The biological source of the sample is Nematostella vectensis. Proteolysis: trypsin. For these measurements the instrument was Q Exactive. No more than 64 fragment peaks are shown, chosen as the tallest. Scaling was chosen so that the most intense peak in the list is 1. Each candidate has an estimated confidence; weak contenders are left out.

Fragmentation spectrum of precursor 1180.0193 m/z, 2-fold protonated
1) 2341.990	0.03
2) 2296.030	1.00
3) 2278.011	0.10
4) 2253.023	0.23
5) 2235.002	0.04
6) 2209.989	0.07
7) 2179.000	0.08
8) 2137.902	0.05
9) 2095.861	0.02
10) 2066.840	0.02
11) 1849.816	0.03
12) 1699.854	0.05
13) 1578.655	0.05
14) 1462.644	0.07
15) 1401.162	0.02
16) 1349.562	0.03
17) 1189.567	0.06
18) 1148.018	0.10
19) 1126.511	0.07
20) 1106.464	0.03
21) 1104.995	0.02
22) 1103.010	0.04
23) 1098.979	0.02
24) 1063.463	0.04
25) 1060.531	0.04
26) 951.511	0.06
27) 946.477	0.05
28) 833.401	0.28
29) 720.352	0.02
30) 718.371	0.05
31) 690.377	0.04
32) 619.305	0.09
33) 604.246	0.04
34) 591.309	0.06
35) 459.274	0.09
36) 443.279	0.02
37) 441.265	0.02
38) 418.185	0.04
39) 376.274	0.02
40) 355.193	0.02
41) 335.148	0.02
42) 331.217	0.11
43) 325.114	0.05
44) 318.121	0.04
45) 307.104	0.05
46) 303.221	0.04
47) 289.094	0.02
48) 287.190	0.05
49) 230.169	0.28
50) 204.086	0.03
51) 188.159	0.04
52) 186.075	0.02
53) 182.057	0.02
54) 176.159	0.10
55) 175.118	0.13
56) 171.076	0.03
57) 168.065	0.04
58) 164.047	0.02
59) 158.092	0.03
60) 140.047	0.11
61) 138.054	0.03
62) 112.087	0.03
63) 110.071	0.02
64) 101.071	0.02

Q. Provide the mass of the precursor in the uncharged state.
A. It comes to 2358.024 Da, via (m/z − 1.00728) × 2.

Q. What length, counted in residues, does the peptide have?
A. 17 residues in total.

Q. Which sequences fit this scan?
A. {"(tmt)-TQC(cam)VDINEC(cam)LTQGEM(ox)C(cam)R": 0.99}

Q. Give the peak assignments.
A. imm Q at 101.071; imm R-NH3 at 112.087; y1-NH3 at 158.092; y1 at 175.118; whole tag at 230.169; a1 at 303.221; y2-NH3 at 318.121; b1 at 331.217; y2 at 335.148; y3-CH4SO at 418.185; b2-H2O at 441.265; b2 at 459.274; a3 at 591.309; y5-CH4SO at 604.246; b3 at 619.305; a4 at 690.377; b4 at 718.371; b5 at 833.401; b6 at 946.477; b7 at 1060.531; y9-CH4SO at 1106.464; p-CH4SO^2+ at 1148.018; b8 at 1189.567; y12-CH4SO at 1462.644

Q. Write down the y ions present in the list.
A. y1 and y2.

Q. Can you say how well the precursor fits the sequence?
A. Taking 1180.0210 as the calculated m/z, the error equals -1.5 ppm.

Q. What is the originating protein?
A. Uncharacterized protein (NEMVEDRAFT_v1g11770, A7SBY8), residues 262 to 278.